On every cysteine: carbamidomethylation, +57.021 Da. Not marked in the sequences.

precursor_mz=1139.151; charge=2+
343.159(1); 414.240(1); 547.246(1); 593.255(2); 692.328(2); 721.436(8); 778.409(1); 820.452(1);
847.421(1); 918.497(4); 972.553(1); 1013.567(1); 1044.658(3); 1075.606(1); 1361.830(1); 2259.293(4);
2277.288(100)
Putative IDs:
1) DKGYEVLLLDSPIIPHVIQK (confidence 90%)
Calculated monoisotopic mass: 2276.2780 Da; Bonds covered: 5 of 19; Organism: Chryseobacterium nematophagum; Precursor neutral mass: 2276.287 Da
Annotation:
593.255	b5
692.328	b6
721.436	y6
918.497	b8
1013.567	b9-H2O
1044.658	y9
2277.288	precursor

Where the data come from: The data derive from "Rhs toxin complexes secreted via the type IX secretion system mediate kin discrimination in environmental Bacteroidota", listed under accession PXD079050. In terms of species, the sample is from Chryseobacterium nematophagum. The sample: material: culture supernatant (secreted proteins); genotype: wild type; time: overnight culture; extract: TCA precipitation. Proteins were cut into peptides with trypsin. Run on timsTOF HT.